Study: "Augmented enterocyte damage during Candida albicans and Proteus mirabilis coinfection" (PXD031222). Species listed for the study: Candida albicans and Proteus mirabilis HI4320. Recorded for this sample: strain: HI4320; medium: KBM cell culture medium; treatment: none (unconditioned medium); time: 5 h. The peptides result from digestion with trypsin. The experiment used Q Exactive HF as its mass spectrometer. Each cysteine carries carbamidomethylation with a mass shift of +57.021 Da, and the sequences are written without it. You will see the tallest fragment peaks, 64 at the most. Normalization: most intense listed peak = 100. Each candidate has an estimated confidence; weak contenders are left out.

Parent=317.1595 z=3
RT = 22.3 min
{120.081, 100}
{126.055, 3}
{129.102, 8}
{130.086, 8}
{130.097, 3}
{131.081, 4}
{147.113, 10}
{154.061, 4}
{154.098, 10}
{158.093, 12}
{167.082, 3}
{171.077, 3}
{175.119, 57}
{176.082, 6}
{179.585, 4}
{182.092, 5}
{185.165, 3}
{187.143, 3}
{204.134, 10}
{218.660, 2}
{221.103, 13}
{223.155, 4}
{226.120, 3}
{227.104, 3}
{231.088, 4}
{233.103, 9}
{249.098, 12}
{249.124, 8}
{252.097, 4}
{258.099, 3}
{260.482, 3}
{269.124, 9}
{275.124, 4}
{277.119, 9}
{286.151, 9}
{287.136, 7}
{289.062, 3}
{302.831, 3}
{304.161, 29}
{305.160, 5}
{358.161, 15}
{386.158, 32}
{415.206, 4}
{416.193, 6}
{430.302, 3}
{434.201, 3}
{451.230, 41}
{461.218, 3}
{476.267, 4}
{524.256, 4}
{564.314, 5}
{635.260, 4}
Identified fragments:
m/z 120.08: immonium F
m/z 158.09: y1-NH3
m/z 175.12: y1
m/z 221.10: a2
m/z 226.12: y3++
m/z 231.09: b2-H2O
m/z 249.10: b2
m/z 249.12: internal FE-CO
m/z 275.12: internal HH
m/z 277.12: internal FE
m/z 286.15: y2-H2O
m/z 287.14: y2-NH3
m/z 304.16: y2
m/z 358.16: a3
m/z 386.16: b3
m/z 434.20: y3-NH3
m/z 451.23: y3
m/z 564.31: y4
Best hit: [-17.0265]-QHHIFER
Match probability: 99%
Elemental formula: C43H60N14O11
Precursor error: +0.1 ppm
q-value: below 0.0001
Organism: Proteus mirabilis
Precursor neutral mass: 948.457 Da
Order taken from the database: Q1-H2